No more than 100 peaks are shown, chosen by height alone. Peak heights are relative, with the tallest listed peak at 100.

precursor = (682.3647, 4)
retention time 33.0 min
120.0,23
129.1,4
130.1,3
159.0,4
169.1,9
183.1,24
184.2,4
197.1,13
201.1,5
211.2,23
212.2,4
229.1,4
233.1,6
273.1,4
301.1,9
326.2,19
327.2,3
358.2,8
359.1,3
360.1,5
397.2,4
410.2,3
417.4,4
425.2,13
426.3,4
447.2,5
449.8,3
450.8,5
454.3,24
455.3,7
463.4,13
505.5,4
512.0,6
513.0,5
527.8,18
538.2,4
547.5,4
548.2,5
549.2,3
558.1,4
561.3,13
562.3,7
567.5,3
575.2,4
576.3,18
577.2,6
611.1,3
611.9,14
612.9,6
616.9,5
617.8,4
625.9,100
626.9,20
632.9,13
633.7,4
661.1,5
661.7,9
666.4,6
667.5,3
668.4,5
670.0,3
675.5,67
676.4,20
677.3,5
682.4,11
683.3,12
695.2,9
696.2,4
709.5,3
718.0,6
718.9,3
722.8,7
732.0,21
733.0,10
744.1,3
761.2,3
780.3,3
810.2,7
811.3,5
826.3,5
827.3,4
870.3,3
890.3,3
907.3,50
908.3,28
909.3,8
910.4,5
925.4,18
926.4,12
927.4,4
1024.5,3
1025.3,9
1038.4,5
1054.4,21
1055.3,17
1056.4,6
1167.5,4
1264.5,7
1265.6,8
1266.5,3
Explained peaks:
* 447.2 = y3 +NWK
* 548.2 = y4 +T
* 695.2 = y5 +F
* 810.2 = y6 +D
* 907.3 = y7 +P
* 1054.4 = y8 +F
* 527.8 = y8++
* 1167.5 = y9 +I
* 1264.5 = y10 +P
* 632.9 = y10++
* 301.1 = b2 +HY
* 826.3 = b7
* 925.4 = b8 +V
* 463.4 = b8++
* 561.3 = b10++ +PV
* 625.9 = b11++ +E
* 675.5 = b12++ +V
* 732.0 = b13++ +L
* 273.1 = a2
* 360.1 = a3
* 454.3 = y7++ or b8-H2O++
* 120.0 = immonium F
* 159.0 = immonium W
* 696.2 = y5 iso1
* 827.3 = b7 iso1
* 908.3 = y7 iso1
* 926.4 = b8 iso1
* 1055.3 = y8 iso1
Interpretation: HYSKPNVVPVEVLPIFPDFTNWK 0.99
Chemical formula: C132H192N30O33
Calculated mass: 2725.4268 Da
Mass error: +1.1 ppm
Intensity explained: 51%
Bonds covered: 14 of 22
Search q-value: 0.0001
Protein match: RNA polymerase II-associated factor 1 homolog (atms, Q9VN55)
Location: 193-215
Neutral mass: 2725.430 Da
Residues the ladder does not order: H1-Y2, S3-V7, P9-V10, N21-K23

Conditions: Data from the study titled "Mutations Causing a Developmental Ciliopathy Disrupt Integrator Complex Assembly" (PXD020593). Species listed for the study: Drosophila melanogaster and Homo sapiens. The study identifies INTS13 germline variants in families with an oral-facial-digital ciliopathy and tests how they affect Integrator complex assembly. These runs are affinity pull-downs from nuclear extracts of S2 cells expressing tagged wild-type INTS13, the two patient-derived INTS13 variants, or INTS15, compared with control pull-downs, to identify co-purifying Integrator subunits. The peptides come from proteins digested with trypsin. Instrument for these spectra: Orbitrap Fusion. Fragment m/z values are accurate only to about 0.5.